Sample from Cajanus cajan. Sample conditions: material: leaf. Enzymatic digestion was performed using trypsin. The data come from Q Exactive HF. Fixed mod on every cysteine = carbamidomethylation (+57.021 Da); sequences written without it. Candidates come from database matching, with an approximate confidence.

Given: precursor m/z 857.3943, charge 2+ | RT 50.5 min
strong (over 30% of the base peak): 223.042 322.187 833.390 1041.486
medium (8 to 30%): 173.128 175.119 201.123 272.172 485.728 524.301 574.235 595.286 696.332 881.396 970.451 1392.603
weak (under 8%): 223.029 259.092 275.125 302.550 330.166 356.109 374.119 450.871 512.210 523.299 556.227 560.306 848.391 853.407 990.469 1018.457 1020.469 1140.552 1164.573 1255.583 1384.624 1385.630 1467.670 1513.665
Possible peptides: {"SLEEDVAHHTTGDFR": "99%"}
Matched intensity: 82%
Cleavages seen: 11 of 14
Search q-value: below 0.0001
Protein: Annexin (KK1_005152, A0A151TZU4)
Residues: 132-146
Observed mass: 1712.774 Da
Ion assignments: 173.128 = a2 | 175.119 = y1 | 201.123 = b2 | 259.092 = int. EE | 275.125 = int. HH | 322.187 = y2 | 330.166 = b3 | 356.109 = int. EED-H2O | 374.119 = int. EED | 485.728 = y8^2 | 556.227 = b5-H2O | 574.235 = b5 | 595.286 = y5 | 696.332 = y6 | 833.390 = y7 | 848.391 = precursor-H2O^2 | 853.407 = a8 | 881.396 = b8 | 970.451 = y8 | 990.469 = a9 | 1018.457 = b9 | 1041.486 = y9 | 1140.552 = y10 | 1255.583 = y11 | 1384.624 = y12 | 1385.630 = y12 iso1 | 1392.603 = b13 | 1513.665 = y13